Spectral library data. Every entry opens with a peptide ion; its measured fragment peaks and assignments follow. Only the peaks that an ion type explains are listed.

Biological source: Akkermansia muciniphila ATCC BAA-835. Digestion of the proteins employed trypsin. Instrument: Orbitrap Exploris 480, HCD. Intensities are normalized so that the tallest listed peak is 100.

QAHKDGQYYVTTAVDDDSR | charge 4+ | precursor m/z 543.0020
[
101.071  6 a1
110.071  14 Imm-H
136.076  23 Imm-Y
175.119  11 y1
262.151  41 y2
377.178  15 y3
464.717  5 b8^2
492.204  26 y4
537.246  13 b9-18^2
537.734  17 b9-17^2
546.249  18 b9^2
586.780  10 b10-18^2
587.274  13 b10-17^2
595.783  12 b10^2
607.232  100 y5
637.300  11 b6
687.823  9 b12-18^2
706.300  38 y6
777.337  13 y7
]
Estimated confidence: secure

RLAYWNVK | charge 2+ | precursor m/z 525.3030
[
129.102  61 y1-18
130.086  23 y1-17
136.075  10 Imm-Y
147.113  46 y1
159.092  13 Imm-W
246.181  18 y2
301.130  7 internal WN
341.230  7 b3
345.689  7 b5^2
504.294  39 b4
516.788  16 p-17^2
662.379  11 a5
690.372  39 b5
776.422  11 a6
787.391  13 b6-17
804.415  100 b6
875.488  43 a7
903.484  25 b7
]
Estimated confidence: probable

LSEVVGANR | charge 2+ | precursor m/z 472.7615
[
158.092  8 y1-17
173.128  10 a2
175.119  19 y1
183.113  8 b2-18
201.124  12 b2
256.166  100 internal VVG
312.155  15 b3-18
327.202  53 internal VVGA
330.165  7 b3
417.220  33 y4
516.288  41 y5
615.356  22 y6
744.398  22 y7
831.434  25 y8
]
Estimated confidence: secure